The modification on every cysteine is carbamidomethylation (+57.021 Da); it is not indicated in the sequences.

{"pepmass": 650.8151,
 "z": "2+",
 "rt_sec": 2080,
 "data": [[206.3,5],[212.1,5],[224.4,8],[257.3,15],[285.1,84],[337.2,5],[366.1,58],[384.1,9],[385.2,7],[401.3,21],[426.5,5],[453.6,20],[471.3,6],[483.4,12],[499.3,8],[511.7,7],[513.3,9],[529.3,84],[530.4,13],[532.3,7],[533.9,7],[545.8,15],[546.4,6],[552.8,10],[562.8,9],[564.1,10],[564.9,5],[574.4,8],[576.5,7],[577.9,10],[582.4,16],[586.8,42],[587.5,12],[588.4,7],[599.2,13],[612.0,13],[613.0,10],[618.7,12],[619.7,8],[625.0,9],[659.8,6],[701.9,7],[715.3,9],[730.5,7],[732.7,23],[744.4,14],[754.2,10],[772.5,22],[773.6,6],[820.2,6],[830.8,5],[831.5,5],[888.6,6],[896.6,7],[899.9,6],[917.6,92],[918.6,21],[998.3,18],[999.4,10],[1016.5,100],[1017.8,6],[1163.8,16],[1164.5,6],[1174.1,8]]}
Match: HFVSGDEPREK
Probability: 0.90
PTMs: none
Chemical formula: C56H85N17O19
Monoisotopic mass: 1299.6208 Da
Precursor mass error: -3.9 ppm
Intensity explained: 55%
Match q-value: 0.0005
From protein: 2',3'-cyclic-nucleotide 3'-phosphodiesterase (CNP, P06623)
Species: Bos taurus
Order taken from the database: G5-E7, P8-R9
Assignments: 257.3 -> a2 | 285.1 -> b2 | 366.1 -> b3-H2O | 384.1 -> b3 | 471.3 -> b4 | 513.3 -> b9²⁺ | 529.3 -> y4 | 530.4 -> y4 isotope | 577.9 -> b10²⁺ | 582.4 -> y10²⁺ | 744.4 -> a7 | 772.5 -> b7 | 917.6 -> y8 | 918.6 -> y8 isotope | 1016.5 -> y9 | 1163.8 -> y10

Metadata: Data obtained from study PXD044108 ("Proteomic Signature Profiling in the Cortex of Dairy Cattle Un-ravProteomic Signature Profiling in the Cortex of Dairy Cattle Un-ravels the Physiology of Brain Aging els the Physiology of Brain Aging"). The specimen is from Bos taurus. Conditions of this sample: material: brain cortex; health: healthy; treatment: adult (7-12 years). The proteins were cleaved with trypsin. Which instrument and fragmentation? LTQ Orbitrap and CID. Fragment m/z values are accurate only to about 0.5.